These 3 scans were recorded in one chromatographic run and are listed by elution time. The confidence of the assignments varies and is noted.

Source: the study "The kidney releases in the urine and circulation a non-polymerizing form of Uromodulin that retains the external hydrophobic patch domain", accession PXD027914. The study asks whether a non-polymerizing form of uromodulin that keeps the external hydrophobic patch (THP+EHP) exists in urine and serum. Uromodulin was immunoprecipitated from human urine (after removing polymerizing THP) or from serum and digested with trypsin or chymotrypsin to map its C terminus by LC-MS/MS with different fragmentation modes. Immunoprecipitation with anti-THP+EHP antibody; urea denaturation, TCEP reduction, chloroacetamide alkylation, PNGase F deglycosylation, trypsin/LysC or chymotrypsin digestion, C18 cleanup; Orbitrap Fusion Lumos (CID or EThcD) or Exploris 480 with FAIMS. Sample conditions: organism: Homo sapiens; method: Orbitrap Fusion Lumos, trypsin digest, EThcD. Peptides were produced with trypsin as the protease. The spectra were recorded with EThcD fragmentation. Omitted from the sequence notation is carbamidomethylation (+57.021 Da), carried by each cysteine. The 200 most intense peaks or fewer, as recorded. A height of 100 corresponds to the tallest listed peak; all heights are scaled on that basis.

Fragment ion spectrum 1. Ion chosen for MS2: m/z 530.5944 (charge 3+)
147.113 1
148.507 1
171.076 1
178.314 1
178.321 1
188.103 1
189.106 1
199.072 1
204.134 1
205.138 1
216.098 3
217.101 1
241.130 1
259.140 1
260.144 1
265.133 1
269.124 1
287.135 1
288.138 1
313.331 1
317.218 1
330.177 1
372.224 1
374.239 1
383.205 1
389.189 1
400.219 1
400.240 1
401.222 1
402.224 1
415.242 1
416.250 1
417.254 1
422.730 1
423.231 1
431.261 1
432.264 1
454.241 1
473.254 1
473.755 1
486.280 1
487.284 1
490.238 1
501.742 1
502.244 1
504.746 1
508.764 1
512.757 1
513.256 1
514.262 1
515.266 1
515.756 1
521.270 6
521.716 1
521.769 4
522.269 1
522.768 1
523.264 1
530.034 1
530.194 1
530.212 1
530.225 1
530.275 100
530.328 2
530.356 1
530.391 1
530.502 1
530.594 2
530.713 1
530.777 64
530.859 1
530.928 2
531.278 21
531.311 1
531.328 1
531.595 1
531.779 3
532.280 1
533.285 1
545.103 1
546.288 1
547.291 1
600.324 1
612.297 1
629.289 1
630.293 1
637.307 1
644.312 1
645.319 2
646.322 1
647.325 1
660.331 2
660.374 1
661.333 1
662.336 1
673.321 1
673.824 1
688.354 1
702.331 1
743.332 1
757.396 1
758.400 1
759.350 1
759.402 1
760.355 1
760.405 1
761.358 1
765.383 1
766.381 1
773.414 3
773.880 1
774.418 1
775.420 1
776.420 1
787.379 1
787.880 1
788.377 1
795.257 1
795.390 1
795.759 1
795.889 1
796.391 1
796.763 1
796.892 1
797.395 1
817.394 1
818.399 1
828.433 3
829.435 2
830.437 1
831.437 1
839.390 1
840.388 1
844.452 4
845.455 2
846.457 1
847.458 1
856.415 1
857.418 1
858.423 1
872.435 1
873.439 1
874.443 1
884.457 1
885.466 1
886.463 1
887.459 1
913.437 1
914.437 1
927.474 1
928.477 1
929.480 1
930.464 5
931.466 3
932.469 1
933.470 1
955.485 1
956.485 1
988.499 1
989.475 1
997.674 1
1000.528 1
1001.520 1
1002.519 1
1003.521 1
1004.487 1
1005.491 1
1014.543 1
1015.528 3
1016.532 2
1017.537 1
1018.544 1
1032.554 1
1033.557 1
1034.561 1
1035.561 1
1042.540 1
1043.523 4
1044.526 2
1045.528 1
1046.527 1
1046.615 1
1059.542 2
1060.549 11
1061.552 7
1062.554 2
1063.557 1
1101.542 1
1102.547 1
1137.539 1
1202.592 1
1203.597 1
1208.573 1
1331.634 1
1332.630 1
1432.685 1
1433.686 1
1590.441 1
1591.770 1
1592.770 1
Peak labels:
y9^2 508.764
z3 +ETR 389.189
z4 +T 490.238
z10 1137.539
z11 +A 1208.573
z12^2 +H 673.321
b8 913.437
c3 +DIH 383.205
c4 +A 454.241
c6 +HP 688.354
c7 +E 817.394
c8 +L 930.464
c10 +GN 1101.542
c11 +T 1202.592
c12 +E 1331.634
c13 +T 1432.685
y2-17 259.140
parent^3 530.594
parent^2 795.390
y2-17 M+1 260.144
z12^2 M+1 673.824
c7 M+1 818.399
b8 M+1 914.437
c8 M+1 931.466
c8 M+2 932.469
c8 M+3 933.470
c10 M+1 1102.547
c11 M+1 1203.597
c12 M+1 1332.630
c13 M+1 1433.686
Hits:
1. DIHAHPELGNTETR, probability 45%
2. DLHAHPELGNTETR, probability 15%
3. something else, probability 40%
Likely also present: NTAINDGGIGK, 2+, precursor 530.28. Ions: y1 147.113, y2 204.134, b2 216.098, b3 287.135, y3 317.218, y4 374.239, b4 400.219, y5 431.261, b5 514.262, y6 546.288, b6 629.289, y7 660.331, b8 743.332, y8 773.414, y9 844.452, b9 856.415

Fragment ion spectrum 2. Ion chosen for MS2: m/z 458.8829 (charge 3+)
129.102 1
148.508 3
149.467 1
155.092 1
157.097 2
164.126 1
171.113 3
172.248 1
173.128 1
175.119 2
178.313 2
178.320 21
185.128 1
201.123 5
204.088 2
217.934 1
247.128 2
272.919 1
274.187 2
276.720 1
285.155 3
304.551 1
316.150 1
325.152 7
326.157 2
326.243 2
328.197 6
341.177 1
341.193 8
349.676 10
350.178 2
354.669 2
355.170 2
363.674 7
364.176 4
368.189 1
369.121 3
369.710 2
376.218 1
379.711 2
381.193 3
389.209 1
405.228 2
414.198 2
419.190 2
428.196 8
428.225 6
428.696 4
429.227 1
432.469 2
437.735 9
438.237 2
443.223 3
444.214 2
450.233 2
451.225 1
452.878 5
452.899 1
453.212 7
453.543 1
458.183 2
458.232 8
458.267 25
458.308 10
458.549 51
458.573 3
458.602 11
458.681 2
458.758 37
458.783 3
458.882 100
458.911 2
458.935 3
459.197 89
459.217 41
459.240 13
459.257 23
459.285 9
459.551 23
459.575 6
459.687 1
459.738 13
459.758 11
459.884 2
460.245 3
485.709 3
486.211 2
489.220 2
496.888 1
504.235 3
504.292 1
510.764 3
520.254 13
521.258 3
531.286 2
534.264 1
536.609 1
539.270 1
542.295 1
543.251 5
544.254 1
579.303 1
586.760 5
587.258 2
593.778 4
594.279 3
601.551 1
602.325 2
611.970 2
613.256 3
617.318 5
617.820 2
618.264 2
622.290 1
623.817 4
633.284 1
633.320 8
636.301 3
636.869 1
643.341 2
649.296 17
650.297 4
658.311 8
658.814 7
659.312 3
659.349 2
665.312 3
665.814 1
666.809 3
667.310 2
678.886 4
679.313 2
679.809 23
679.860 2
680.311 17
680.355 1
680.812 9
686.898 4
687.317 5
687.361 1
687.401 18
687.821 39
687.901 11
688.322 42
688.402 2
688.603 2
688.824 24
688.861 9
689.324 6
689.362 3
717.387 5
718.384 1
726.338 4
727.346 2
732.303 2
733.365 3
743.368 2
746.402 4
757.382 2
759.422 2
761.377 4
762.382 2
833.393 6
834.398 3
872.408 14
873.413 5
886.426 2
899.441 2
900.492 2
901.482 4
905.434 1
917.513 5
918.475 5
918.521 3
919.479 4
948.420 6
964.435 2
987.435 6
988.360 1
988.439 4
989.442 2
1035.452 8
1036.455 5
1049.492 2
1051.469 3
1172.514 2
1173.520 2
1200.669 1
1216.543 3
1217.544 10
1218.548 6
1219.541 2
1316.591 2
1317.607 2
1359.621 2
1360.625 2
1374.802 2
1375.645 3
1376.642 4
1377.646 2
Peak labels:
y1 +R 175.119
y2 +V 274.187
y3 +M 405.228
y4 +D 520.254
y5 +E 649.296
y5^2 325.152
y6 +I 762.382
y8 +DS 964.435
y9 +S 1051.469
z3 +MVR 389.209
z4 +D 504.235
z5 +E 633.284
z7 +SI 833.393
z8 +D 948.420
z9 +S 1035.452
z10 +H 1172.514
z10^2 586.760
b6 613.256
b7 +I 726.338
b7^2 363.674
b8^2 +E 428.196
b9^2 +D 485.709
c3 +VSH 341.193
c4 +S 428.225
c5 +D 543.251
c7 +SI 743.368
c8 +E 872.408
c9 +D 987.435
c11 +MV 1217.544
y5-18^2 316.150
z7+1 834.398
z9+1 1036.455
z10+1 1173.520
b7-18^2 354.669
b8-18^2 419.190
c11-1 1216.543
parent-18^3 452.878
parent^3 458.882
parent^2 687.821
internal-SI-28 173.128
internal-SI 201.123
b7-18^2 M+1 355.170
b7^2 M+1 364.176
b8^2 M+1 428.696
c4 M+1 429.227
parent-18^3 M+1 453.212
parent-18^3 M+2 453.543
b9^2 M+1 486.211
y4 M+1 521.258
c5 M+1 544.254
z10^2 M+1 587.258
y5 M+1 650.297
parent^2 M+1 688.322
parent^2 M+2 688.824
parent^2 M+3 689.324
b7 M+1 727.346
c8 M+1 873.413
c9 M+1 988.439
c9 M+2 989.442
c11 M+1 1218.548
c11 M+2 1219.541
Hits:
1. VSHSDSIEDMVR, probability 99%
Chemical formula: C55H91N17O22S; Calculated mass: 1373.6245 Da; Share of listed intensity explained: 37%; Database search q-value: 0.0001

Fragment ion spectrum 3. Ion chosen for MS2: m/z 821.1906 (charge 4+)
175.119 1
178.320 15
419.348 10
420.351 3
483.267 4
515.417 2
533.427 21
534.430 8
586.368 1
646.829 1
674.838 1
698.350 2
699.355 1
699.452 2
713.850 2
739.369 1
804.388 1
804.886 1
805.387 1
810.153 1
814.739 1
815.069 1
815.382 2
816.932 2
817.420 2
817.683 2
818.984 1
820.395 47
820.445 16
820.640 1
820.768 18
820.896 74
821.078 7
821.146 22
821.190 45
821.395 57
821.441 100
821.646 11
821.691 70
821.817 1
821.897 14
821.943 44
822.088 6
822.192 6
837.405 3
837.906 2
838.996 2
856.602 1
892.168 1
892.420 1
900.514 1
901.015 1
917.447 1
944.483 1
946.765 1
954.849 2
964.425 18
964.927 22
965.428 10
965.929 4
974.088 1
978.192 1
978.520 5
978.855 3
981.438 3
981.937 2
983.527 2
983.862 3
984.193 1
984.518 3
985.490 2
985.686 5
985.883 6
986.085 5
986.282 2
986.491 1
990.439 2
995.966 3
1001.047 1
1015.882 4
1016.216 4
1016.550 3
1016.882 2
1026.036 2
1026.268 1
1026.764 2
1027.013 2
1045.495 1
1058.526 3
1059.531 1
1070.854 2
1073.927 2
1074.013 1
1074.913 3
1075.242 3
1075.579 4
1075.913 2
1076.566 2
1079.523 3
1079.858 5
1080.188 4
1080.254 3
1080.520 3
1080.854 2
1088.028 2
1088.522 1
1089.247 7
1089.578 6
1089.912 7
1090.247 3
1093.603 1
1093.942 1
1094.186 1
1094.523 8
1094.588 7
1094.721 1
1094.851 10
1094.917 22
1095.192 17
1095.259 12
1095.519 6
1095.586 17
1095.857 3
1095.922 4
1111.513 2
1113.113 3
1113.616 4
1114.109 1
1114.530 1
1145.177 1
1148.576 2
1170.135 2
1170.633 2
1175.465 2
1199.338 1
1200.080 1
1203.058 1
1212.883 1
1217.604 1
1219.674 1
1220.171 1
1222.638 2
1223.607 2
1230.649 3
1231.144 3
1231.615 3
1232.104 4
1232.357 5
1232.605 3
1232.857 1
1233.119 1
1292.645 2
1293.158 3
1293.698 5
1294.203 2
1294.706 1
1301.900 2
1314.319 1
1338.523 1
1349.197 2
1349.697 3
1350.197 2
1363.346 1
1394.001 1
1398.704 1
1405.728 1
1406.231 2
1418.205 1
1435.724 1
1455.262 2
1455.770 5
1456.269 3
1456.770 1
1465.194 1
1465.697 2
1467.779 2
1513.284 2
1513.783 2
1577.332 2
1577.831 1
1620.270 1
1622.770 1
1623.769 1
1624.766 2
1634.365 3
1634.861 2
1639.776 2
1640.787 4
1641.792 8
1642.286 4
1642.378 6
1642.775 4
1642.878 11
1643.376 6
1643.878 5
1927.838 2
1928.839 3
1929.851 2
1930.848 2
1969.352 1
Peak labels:
y16^2 900.514
y26^3 983.527
z5 586.368
z6 +L 699.452
z15^2 818.984
z20^2 1113.113
z21^2 +N 1170.135
z22^2 +V 1219.674
z26^3 978.192
z27^3 +L 1015.882
b14^2 815.382
c6 698.350
c8 +FV 944.483
c9 +N 1058.526
c12 +KPD 1398.704
c23^2 1292.645
c24^2 +L 1349.197
c25^2 +L 1405.728
c26^2 +V 1455.262
parent-17^4 816.932
parent^4 821.190
parent^3 1094.588
c6 M+1 699.355
parent^4 M+1 821.441
parent^4 M+2 821.691
parent^4 M+3 821.943
y16^2 M+1 901.015
y26^3 M+1 983.862
y26^3 M+2 984.193
z27^3 M+1 1016.216
z27^3 M+2 1016.550
z27^3 M+3 1016.882
c9 M+1 1059.531
parent^3 M+1 1094.917
parent^3 M+2 1095.259
parent^3 M+3 1095.586
z20^2 M+1 1113.616
z20^2 M+2 1114.109
z21^2 M+1 1170.633
z22^2 M+1 1220.171
c24^2 M+1 1349.697
c24^2 M+2 1350.197
c25^2 M+1 1406.231
c26^2 M+1 1455.770
c26^2 M+2 1456.269
c26^2 M+3 1456.770
Hits:
1. GYLSPYFVNKPDTM[Oxidation]VAELDSPLILLVDKK, probability 90%
Chemical formula: C152H241N33O45S; Calculated mass: 3280.7305 Da; Share of listed intensity explained: 35%; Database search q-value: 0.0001